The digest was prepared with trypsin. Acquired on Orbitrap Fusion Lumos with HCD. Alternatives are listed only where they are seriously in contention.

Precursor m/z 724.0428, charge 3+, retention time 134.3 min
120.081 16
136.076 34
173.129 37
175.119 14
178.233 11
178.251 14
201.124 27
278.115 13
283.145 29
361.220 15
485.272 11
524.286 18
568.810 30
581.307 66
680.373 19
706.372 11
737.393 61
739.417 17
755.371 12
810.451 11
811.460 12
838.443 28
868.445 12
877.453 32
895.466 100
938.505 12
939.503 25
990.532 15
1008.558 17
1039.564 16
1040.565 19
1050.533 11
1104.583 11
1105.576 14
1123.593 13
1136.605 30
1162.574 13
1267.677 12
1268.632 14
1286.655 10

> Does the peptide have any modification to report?
None to report.

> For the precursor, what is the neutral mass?
2169.107 Da, obtained as 3 × (m/z − 1.00728).

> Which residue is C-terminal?
Arginine (R).

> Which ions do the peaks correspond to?
175.119: y1 +R
361.220: y3 +SV
524.286: y4 +Y
581.307: y5 +G
680.373: y6 +V
737.393: y7 +G
838.443: y8 +T
895.466: y9 +G
201.124: b2 +TV
485.272: b5 +GNI
1162.574: b11
877.453: y9-H2O
990.532: y10-H2O
1104.583: y11-H2O
1268.632: y12-NH3
868.445: b9-NH3
173.129: a2
278.115: int YN
136.076: Imm-Y
1105.576: y11-H2O iso1

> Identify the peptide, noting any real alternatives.
TVGNIGTEIYNLGTGVGYSVR
Chance of being right: 0.99
Other candidates: none

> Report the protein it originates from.
UDP-glucose 4-epimerase (gale-1, Q564Q1), residues 261 to 281.

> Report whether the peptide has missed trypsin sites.
Missed sites: 0.

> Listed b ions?
b2, b5 and b11.

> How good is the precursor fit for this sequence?
The m/z should be 724.0428 in theory, so the error is 0.0 ppm.